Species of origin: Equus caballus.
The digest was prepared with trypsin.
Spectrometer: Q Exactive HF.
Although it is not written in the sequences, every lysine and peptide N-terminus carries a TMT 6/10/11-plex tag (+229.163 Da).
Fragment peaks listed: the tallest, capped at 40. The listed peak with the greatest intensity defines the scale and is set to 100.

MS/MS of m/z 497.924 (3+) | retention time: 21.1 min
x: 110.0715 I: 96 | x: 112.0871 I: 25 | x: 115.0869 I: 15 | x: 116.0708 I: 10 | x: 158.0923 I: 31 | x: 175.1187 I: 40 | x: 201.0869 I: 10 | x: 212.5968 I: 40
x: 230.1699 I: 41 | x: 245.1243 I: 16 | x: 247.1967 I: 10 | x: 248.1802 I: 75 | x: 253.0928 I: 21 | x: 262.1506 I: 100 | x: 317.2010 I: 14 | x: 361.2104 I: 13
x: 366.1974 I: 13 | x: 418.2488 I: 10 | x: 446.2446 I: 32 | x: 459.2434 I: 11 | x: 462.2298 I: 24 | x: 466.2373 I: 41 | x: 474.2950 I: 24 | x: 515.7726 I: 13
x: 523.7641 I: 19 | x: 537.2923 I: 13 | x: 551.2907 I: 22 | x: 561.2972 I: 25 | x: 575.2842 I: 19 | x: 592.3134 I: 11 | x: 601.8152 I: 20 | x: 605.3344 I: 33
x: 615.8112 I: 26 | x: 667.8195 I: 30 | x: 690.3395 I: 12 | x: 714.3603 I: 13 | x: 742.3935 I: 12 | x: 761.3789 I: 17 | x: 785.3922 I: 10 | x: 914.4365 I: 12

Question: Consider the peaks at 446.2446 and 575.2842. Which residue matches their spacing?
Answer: A gap of 129.0396 fits glutamate (E), residue mass 129.0426.

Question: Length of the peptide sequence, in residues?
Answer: The peptide is 11 residues long.

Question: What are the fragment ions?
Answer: y1 +R at 175.1187, y2 +S at 262.1506, y4 +AE at 462.2298, y5 +V at 561.2972, y6 +E at 690.3395, y7 +A at 761.3789, y8++ +R at 459.2434, y9++ +E at 523.7641, b1 +S at 317.2010, b2 +E at 446.2446, b3 +E at 575.2842, b4++ +R at 366.1974, b6++ +AE at 466.2373, b7++ +V at 515.7726, b8++ +A at 551.2907, b9++ +E at 615.8112, y1-NH3 at 158.0923, y2-NH3 at 245.1243, b4-NH3 at 714.3603, b5-NH3 at 785.3922, b6-NH3 at 914.4365, a2 at 418.2488, int AE at 201.0869, immonium R-NH3 at 112.0871, whole tag at 230.1699

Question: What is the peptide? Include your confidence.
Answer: SEERAEVAESR
Match confidence: almost certain